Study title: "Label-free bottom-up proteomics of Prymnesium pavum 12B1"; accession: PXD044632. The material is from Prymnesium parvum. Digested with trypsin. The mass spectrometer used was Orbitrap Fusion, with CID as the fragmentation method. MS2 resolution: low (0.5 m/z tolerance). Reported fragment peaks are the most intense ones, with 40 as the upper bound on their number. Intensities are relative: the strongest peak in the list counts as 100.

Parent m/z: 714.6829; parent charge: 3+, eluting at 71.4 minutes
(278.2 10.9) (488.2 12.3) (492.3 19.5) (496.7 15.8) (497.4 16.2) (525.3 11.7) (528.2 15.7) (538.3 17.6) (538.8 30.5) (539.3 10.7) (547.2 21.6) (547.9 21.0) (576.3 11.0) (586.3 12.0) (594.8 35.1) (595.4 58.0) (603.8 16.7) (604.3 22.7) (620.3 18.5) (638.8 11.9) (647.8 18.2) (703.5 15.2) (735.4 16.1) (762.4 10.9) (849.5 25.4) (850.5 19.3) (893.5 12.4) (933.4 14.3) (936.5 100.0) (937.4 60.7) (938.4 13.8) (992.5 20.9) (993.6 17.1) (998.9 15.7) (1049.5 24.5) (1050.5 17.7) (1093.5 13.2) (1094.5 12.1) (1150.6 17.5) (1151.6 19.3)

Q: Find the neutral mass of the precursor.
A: The m/z less the proton mass (1.00728), all multiplied by 3, is 2141.027 Da.

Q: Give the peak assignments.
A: 278.2 y2, 492.3 y4, 496.7 b9^2+, 525.3 y10^2+, 538.3 b10-H2O^2+, 547.2 b10^2+, 576.3 y11^2+, 594.8 b11-H2O^2+, 603.8 b11^2+, 620.3 y6, 647.8 b12^2+, 735.4 y7, 849.5 y8, 893.5 b8, 933.4 b18^2+, 936.5 y9, 937.4 y9 isotope, 992.5 b9, 998.9 b19^2+, 1049.5 y10, 1050.5 y10 isotope, 1093.5 b10, 1150.6 y11

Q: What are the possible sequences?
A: LIHDENGNVTISNDGATLMK, 0.99